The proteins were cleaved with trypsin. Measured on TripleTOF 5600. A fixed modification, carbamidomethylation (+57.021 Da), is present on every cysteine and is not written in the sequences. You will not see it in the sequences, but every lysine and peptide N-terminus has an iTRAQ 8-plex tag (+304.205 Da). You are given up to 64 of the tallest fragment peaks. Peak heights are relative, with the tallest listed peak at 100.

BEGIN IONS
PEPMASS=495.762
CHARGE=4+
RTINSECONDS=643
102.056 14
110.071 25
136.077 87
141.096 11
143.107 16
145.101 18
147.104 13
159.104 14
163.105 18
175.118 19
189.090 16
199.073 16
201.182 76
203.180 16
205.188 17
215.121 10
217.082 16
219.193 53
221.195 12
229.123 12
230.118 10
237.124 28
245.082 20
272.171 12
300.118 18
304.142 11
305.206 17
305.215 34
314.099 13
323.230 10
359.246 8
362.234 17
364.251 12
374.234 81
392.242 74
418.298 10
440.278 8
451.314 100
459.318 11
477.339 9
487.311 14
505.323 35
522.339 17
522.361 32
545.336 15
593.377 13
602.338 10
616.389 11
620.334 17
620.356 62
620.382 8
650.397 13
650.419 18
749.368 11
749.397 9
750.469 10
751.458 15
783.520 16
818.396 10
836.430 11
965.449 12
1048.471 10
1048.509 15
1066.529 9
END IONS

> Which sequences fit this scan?
SIDESETYTGAAK, secure, 99%

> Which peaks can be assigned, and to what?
{"imm(E)": 102.056, "imm(Y)": 136.077, "tag ion": 305.215, "a(1)": 364.251, "b(1)": 392.242, "y(1)": 451.314, "a(2)": 477.339, "b(2)-H2O": 487.311, "b(2)": 505.323, "y(2)": 522.361, "b(3)-H2O": 602.338, "b(3)": 620.356, "y(4)": 650.419, "b(4)": 749.397, "y(5)": 751.458, "b(5)": 836.430, "b(7)-H2O": 1048.509, "b(7)": 1066.529}

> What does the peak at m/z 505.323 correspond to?
Peak at m/z 505.323, assigned b(2): the first 2 residues (SI), charge 1+.

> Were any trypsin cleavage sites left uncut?
Zero missed sites.

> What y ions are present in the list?
y1, y2, y4 and y5.